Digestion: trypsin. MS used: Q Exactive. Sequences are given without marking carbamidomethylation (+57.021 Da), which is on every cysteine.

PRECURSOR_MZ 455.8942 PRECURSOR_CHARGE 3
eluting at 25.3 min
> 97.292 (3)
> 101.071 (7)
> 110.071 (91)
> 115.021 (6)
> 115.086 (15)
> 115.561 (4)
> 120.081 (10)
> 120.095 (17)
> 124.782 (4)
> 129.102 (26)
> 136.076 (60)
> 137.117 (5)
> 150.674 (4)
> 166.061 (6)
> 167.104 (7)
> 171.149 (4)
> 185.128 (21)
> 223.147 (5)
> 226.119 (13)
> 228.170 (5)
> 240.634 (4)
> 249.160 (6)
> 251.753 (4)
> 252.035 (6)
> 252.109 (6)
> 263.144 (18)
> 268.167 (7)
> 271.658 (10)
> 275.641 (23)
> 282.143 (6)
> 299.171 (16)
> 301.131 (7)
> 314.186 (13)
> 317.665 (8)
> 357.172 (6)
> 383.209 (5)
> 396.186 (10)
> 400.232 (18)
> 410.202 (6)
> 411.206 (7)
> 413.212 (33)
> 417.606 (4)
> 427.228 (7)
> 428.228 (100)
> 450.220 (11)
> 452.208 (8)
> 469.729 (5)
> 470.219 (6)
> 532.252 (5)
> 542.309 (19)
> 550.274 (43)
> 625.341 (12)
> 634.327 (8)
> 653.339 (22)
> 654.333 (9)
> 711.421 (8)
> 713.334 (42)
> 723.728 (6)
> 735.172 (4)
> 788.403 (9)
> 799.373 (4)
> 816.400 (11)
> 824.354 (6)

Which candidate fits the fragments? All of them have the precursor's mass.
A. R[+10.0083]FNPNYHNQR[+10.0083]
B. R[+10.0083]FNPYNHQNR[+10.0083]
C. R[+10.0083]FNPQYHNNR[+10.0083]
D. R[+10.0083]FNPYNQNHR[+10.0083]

The answer is C. Matched b and y ions stand at 7 for A, 8 for B, 13 for C and 5 for D.

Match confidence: 99%
Matched peaks: 185.128 [y1 +R[+10.0083]], 299.171 [y2 +N], 413.212 [y3 +N], 550.274 [y4 +H], 275.641 [y4++], 713.334 [y5 +Y], 357.172 [y5++], 469.729 [y7++ +PQ], 314.186 [b2 +R[+10.0083]F], 428.228 [b3 +N], 263.144 [b4++ +P], 653.339 [b5 +Q], 816.400 [b6 +Y], 282.143 [y2-NH3], 396.186 [y3-NH3], 411.206 [b3-NH3], 799.373 [b6-NH3], 400.232 [a3], 625.341 [a5], 450.220 [precursor-NH3+++], 226.119 [int PQ], 252.109 [int HN], 301.131 [int YH], 101.071 [imm. Q], 110.071 [imm. H], 120.081 [imm. F], 136.076 [imm. Y]